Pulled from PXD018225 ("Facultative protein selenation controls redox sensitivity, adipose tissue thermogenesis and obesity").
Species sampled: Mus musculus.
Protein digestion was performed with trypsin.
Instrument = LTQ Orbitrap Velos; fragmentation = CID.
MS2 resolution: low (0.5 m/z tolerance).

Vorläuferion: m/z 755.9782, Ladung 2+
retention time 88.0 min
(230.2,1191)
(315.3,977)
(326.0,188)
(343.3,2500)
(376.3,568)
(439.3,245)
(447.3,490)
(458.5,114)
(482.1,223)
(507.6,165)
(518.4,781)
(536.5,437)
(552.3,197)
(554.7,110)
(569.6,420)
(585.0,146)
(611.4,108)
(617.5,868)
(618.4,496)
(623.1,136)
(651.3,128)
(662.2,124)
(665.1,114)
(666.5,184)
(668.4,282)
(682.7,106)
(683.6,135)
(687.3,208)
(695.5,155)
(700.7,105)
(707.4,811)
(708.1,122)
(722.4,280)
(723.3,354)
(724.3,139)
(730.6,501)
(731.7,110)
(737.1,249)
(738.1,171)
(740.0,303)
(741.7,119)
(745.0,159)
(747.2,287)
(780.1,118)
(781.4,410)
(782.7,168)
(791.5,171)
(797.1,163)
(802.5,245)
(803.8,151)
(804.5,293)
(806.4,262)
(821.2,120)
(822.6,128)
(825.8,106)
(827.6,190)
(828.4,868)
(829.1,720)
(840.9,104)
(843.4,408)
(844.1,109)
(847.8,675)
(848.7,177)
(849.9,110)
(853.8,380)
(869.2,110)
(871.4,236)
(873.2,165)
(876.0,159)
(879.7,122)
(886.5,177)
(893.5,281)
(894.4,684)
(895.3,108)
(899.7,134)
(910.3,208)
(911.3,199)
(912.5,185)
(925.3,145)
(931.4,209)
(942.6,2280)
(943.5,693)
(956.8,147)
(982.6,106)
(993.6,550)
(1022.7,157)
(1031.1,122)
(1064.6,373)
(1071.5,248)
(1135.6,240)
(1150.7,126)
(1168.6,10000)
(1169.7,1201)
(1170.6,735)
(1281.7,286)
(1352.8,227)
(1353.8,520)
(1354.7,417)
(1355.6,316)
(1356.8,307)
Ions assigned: 376.3 is y1 | 447.3 is y2 | 518.4 is y3 | 617.5 is y4 | 730.6 is y5 | 536.5 is y7++ | 1168.6 is y8 | 343.3 is b1 | 668.4 is b3 | 781.4 is b4 | 993.6 is b6 | 1064.6 is b7 | 1135.6 is b8 | 315.3 is a1 | 747.2 is precursor-H2O++ | 731.7 is y5 isotope | 1169.7 is y8 isotope
Likeliest peptide: [TMT6plex]-IPC[Nethylmaleimide]LIVAAK[TMT6plex] (0.99)
Mods: a TMT 6/10/11-plex tag on the N-terminus, N-ethylmaleimide on C3 and a TMT 6/10/11-plex tag on K9
Calculated mass: 1509.9359 Da
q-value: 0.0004
Observed mass: 1509.942 Da
Order not fixed by the main ion series: none